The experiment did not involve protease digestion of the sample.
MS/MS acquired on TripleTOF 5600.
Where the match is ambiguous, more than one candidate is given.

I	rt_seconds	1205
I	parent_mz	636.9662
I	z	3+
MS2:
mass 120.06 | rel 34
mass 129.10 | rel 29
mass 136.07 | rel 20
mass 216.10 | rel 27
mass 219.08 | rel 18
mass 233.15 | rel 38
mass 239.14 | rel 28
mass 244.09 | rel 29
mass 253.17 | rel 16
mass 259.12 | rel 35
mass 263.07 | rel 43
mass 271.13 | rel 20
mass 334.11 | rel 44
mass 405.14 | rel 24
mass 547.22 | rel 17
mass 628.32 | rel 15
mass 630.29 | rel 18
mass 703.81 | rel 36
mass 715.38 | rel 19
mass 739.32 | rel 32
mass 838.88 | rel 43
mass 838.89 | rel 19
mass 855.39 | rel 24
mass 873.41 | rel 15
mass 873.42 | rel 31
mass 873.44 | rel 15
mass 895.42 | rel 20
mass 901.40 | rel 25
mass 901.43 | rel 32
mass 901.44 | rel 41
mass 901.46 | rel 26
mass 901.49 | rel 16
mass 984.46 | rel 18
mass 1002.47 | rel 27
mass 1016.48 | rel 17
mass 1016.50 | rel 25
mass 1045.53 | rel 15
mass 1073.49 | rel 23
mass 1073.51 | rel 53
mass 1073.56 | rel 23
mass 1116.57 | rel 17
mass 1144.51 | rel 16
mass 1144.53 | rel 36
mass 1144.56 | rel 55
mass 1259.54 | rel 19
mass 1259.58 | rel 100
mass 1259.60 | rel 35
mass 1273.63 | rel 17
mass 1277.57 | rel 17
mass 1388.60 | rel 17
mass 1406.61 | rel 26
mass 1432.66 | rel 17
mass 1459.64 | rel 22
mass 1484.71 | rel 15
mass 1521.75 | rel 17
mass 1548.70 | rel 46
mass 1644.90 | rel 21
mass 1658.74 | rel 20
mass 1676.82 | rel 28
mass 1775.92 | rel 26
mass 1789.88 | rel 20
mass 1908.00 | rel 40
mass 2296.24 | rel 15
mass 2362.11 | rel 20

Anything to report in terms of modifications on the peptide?
Yes, the following: oxidation on M12.

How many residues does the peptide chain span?
The peptide has 17 residues.

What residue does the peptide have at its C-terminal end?
It is threonine (T).

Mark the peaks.
y1 (120.06), y2 (233.15), b2 (244.09), b5 (628.32), b7 (901.43), b8 (1002.47), b9 (1073.51), b10 (1144.53), b11 (1259.58), b11++ (630.29), b12 (1406.61), b12++ (703.81), b13++ (739.32), b14 (1548.70), b15++ (838.88), b16 (1789.88), b16++ (895.42), b8-H2O (984.46), b12-H2O (1388.60), b13-H2O (1459.64), b15-H2O (1658.74), a2 (216.10), a7 (873.42), internal M[Oxidation]A (219.08), internal DM[Oxidation] (263.07), internal ADM[Oxidation] (334.11), internal AADM[Oxidation] (405.14)

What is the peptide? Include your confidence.
1) NEDLRSWTAADM[Oxidation]AAQIT [confident]

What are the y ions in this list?
y1 and y2.